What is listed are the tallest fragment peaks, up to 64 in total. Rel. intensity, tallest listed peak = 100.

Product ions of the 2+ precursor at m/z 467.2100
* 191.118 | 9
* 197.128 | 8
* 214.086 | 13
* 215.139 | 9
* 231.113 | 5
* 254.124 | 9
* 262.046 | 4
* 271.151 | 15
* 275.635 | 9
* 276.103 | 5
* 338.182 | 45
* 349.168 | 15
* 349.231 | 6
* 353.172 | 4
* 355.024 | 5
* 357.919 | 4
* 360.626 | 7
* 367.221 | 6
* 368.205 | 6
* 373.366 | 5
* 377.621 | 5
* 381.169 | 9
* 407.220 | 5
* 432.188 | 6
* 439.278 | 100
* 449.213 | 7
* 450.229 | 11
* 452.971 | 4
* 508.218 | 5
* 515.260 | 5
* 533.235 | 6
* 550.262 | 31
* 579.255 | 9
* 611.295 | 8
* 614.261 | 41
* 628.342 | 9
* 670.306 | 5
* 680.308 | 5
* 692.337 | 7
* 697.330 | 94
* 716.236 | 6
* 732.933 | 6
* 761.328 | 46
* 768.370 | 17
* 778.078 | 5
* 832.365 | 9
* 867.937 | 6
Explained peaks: 338.182 (y2), 614.261 (y4), 761.328 (y5), 381.169 (y5(2+)), 832.365 (y6), 449.213 (y3-H2O), 550.262 (y4-CH4SO), 697.330 (y5-CH4SO), 349.168 (y5-CH4SO(2+)), 768.370 (y6-CH4SO)
Best match: TAFM(ox)EYR [high]
Modifications: oxidation on M4
Bonds covered: 4 of 6
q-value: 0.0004
Source protein: Biosynthetic peptidoglycan transglycosylase (mtgA, Q8KAX6)
Protein positions: 39-45
Order not fixed by the main ion series: M4-E5, Y6-R7

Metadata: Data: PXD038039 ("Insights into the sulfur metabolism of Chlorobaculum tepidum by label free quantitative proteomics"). organism=Chlorobaculum tepidum TLS. Conditions of this sample: material: whole cell lysate; time: 40 hours post incubation. Protein digestion was performed with trypsin. Tandem mass spectra were obtained by HCD.